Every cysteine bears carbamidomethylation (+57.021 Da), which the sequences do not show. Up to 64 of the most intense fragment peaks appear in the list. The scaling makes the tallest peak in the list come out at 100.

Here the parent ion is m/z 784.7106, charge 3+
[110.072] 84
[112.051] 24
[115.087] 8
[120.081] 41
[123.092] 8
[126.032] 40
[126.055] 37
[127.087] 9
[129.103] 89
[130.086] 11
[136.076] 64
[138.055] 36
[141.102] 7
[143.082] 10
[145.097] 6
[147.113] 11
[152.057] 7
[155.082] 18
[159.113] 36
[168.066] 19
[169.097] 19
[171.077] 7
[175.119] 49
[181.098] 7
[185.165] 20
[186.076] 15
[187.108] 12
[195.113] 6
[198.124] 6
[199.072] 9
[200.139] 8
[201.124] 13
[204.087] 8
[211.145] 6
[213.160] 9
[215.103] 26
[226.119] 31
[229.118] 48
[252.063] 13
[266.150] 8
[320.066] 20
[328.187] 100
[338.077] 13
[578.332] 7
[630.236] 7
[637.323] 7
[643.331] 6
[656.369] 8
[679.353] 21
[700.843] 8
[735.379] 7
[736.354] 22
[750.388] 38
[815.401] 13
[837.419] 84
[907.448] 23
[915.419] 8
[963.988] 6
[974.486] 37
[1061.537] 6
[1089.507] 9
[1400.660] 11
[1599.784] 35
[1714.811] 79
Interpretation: IDVLVDKAES[+79.9663]LDHSAQTFQR (almost certain, 99%)
Modifications: phosphorylation on S10 | Chemical formula: C98H159N28O37P | Monoisotopic mass: 2351.1159 Da | Precursor mass error: -2.5 ppm | Backbone bonds with an ion: 8 of 19 | Measured neutral mass: 2351.110 Da | Residues whose order the peaks leave open: I1-D2, L4-L11, Q16-Q19
Annotated peaks:
| m/z | ion |
|---|---|
| 175.119 | y1 |
| 679.353 | y5 |
| 750.388 | y6 |
| 837.419 | y7 |
| 974.486 | y8 |
| 1089.507 | y9 |
| 229.118 | b2 |
| 328.187 | b3 |
| 1400.660 | y12-H3PO4 |
| 736.354 | y13-H3PO4²⁺ |
| 1599.784 | y14-H3PO4 |
| 1714.811 | y15-H3PO4 |
| 907.448 | y16-H3PO4²⁺ |
| 963.988 | y17-H3PO4²⁺ |
| 201.124 | a2 |
| 185.165 | int VL-CO |
| 187.108 | int DV-CO |
| 200.139 | int KA |
| 213.160 | int VL |
| 215.103 | int DV |
| 110.072 | H immonium |
| 120.081 | F immonium |

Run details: The specimen is from Exaiptasia diaphana. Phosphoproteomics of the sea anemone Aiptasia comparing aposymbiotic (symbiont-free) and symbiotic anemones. Conditions of this sample: material: whole anemones; extract: TiO2 phosphopeptide enrichment after high pH fractionation. Proteins were digested with trypsin. Charge deconvolution was applied to those fragments whose charge was readable.